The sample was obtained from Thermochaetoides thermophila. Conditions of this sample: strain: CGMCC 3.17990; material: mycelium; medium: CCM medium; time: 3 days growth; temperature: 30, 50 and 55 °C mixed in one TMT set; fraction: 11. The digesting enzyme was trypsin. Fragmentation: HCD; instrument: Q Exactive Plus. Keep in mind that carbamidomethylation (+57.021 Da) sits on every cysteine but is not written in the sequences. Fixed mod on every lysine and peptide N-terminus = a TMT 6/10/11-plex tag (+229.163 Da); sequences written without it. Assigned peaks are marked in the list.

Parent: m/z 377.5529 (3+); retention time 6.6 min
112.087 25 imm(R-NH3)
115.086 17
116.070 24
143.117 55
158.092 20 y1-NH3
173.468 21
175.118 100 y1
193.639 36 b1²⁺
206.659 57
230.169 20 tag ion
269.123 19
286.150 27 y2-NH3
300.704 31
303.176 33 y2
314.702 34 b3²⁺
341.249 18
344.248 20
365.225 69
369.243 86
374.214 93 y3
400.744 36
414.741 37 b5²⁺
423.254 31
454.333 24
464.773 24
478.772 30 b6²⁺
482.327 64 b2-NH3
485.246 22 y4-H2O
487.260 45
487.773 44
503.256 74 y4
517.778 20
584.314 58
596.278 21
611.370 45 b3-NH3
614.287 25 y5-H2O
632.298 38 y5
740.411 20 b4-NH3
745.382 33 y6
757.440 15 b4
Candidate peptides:
  RLEEAQR [secure, 99%]
Molecular formula: C44[13C]4H84N15[15N]O15; Calculated monoisotopic mass: 1129.6407 Da; Error: -3.3 ppm; Bond coverage: 6 of 6; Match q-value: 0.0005; Order taken from the database: none